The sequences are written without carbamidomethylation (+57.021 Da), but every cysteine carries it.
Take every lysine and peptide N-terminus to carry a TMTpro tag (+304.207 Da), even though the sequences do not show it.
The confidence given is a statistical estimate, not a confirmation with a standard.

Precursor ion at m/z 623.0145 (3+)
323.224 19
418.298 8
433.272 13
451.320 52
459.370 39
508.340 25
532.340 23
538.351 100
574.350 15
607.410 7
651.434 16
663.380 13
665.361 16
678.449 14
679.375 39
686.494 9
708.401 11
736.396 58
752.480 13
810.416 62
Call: QVM[Oxidation]MFSATLSK
ID confidence: 0.60
Could also be: QVMM[Oxidation]FSATLSK 0.35
These differ only in where the modification sits.
Protein: Spliceosome RNA helicase DDX39B (DDX39B, Q13838) | Species: Homo sapiens
Peak labels for the first candidate: y1 451.32, y2 538.35, y3 651.43, y4 752.48, b1 433.27, b2 532.34, b3 679.38, b4 810.42

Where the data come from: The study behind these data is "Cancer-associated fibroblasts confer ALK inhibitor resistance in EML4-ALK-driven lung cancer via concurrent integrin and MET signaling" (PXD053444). The sample analysed here came from Homo sapiens. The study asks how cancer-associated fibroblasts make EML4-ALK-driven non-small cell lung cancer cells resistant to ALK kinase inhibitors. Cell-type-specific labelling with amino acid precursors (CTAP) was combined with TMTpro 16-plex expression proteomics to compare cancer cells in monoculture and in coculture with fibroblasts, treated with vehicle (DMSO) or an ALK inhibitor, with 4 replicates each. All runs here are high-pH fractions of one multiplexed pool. Recorded for this sample: run type: fraction series; extract: whole proteome (no phospho-enrichment); tmt channels: vehicle (DMSO) or ALK inhibitor (AL1), monoculture or coculture with fibroblasts, 4 replicates each; fraction: 24. The proteins were cleaved with trypsin. Data acquired on Q Exactive.